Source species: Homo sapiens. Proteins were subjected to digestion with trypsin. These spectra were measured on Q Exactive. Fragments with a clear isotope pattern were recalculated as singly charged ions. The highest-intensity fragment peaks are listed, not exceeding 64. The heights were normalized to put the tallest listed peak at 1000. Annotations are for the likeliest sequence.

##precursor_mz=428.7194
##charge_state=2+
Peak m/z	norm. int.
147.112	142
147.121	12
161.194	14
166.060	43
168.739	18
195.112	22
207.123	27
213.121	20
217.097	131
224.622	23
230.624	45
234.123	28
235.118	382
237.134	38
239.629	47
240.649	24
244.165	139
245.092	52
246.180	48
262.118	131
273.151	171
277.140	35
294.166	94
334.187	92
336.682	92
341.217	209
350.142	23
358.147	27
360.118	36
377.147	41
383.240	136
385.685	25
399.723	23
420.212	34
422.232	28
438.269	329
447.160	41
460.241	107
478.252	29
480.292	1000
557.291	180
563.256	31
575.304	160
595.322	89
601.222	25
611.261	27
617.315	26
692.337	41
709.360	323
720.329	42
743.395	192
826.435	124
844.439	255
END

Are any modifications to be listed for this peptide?
No modification to report.

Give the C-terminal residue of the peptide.
Lysine, i.e. K.

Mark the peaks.
147.11 [y1 +K]; 246.18 [y2 +V]; 383.24 [y3 +H]; 480.29 [y4 +P]; 240.65 [y4++]; 595.32 [y5 +D]; 709.36 [y6 +N]; 262.12 [b2 +FN]; 377.15 [b3 +D]; 611.26 [b5 +PH]; 692.34 [y6-NH3]; 245.09 [b2-NH3]; 360.12 [b3-NH3]; 234.12 [a2]; 334.19 [internal PHV]; 350.14 [internal DPH]

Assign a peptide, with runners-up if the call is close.
FNDPHVK - very strong, 99%

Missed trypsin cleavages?
No.